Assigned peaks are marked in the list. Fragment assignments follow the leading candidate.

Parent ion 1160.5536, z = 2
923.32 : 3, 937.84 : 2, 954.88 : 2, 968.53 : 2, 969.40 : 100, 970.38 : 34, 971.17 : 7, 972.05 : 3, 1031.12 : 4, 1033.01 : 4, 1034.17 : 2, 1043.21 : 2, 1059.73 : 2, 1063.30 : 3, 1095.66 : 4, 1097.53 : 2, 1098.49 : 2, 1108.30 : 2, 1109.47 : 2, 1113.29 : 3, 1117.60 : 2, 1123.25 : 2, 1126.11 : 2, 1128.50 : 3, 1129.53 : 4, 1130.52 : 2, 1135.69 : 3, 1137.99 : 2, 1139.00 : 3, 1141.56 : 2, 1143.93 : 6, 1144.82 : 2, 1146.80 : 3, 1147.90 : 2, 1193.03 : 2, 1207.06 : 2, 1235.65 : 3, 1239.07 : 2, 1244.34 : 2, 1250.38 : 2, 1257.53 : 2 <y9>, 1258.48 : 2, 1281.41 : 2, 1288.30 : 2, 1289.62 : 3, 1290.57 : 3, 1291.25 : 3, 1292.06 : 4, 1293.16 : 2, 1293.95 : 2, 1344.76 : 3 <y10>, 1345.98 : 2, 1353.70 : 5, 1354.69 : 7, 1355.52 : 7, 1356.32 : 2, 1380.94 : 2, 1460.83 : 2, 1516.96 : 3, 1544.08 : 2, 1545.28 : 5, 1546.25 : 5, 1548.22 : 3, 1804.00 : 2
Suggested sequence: VAM[+15.9949]SISSLGNSYLQESEFWR
Chance of being right: 45%
Competing matches: AANAHEFISSLPDGYATNVGER isolated at M+1 (15%)
Observed mass: 2319.093 Da

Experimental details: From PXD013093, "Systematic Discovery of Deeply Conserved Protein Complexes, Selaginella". The sample was sourced from Selaginella moellendorffii. For digestion, trypsin was used. For these measurements the instrument was Orbitrap Fusion Lumos. The fragment scans are low resolution (about ±0.5 m/z).